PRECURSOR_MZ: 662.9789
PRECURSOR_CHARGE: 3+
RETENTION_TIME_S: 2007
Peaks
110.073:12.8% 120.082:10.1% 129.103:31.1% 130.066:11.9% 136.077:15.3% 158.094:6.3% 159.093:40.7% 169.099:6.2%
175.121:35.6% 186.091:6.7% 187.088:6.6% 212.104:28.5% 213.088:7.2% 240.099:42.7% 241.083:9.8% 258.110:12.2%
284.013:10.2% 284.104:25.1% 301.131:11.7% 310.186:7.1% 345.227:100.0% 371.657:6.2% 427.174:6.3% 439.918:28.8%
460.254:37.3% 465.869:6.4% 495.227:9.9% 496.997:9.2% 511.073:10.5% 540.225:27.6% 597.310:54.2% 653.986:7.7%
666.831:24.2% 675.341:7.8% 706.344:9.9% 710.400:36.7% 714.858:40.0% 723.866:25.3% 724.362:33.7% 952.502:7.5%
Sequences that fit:
1) [-17.0265]-QEWNPPANDNQLHDGLR 99%
Modifications: cyclisation to pyroglutamate on the N-terminus
Calculated monoisotopic mass: 1985.8980 Da
Intensity explained: 64%
Bonds covered: 9 of 16
Species: Homo sapiens
Stretches of unproven order: Q1-E2, W3-N4, P6-D9, N10-Q11, G15-L16
Marked peaks: 175.12 is y1 | 345.23 is y3 | 460.25 is y4 | 597.31 is y5 | 710.40 is y6 | 952.50 is y8 | 675.34 is y12++ | 723.87 is y13++ | 241.08 is b2 | 158.09 is y1-NH3 | 666.83 is y12-NH3++ | 714.86 is y13-H2O++ | 213.09 is a2 | 169.10 is int(PA) | 186.09 is int(AN) | 212.10 is int(NP) | 301.13 is int(WN) | 110.07 is immonium H | 159.09 is immonium W | 724.36 is y13++ 13C

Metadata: The sample was sourced from Homo sapiens. Protease for the digest: trypsin. MS2 fragmentation method: HCD.